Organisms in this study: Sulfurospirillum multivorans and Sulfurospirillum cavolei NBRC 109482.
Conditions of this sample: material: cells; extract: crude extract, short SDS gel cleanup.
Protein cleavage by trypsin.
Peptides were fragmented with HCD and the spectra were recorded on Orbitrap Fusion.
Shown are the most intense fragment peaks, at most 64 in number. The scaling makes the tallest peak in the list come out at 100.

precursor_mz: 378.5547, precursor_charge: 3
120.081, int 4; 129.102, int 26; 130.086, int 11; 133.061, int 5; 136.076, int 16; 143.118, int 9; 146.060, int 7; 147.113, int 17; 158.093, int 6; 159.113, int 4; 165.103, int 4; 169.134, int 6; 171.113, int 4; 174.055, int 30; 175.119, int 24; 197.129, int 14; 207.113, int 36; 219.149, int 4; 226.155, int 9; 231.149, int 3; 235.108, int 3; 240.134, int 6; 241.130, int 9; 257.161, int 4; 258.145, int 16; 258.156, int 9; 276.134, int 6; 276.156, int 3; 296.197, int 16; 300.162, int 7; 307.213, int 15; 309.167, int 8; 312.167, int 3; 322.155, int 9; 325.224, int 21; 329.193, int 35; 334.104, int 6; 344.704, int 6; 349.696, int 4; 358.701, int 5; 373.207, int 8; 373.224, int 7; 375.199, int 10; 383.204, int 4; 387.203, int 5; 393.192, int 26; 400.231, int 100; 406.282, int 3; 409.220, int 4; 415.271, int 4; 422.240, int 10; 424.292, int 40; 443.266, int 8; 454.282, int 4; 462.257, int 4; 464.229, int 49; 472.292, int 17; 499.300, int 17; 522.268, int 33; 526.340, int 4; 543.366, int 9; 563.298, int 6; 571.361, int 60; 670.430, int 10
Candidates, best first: {"KPVVFVAAM[+15.9949]R": "99%"}
Modified residues: oxidation on M9; Molecular formula: C52H88N14O12S; Precursor mass error: -0.4 ppm; Matched intensity: 55%; Bonds covered: 8 of 9; Neutral mass: 1132.642 Da
Identified fragments:
- 120.08: imm. F
- 158.09: y1-NH3
- 175.12: y1
- 226.16: b2
- 258.16: y2-CH4SO
- 296.20: internal-PVV
- 307.21: b3-H2O
- 322.16: y2
- 325.22: b3
- 329.19: y3-CH4SO
- 393.19: y3
- 400.23: y4-CH4SO
- 406.28: b4-H2O
- 424.29: b4
- 443.27: internal-PVVF
- 464.23: y4
- 499.30: y5-CH4SO
- 543.37: a5
- 563.30: y5
- 571.36: b5
- 670.43: b6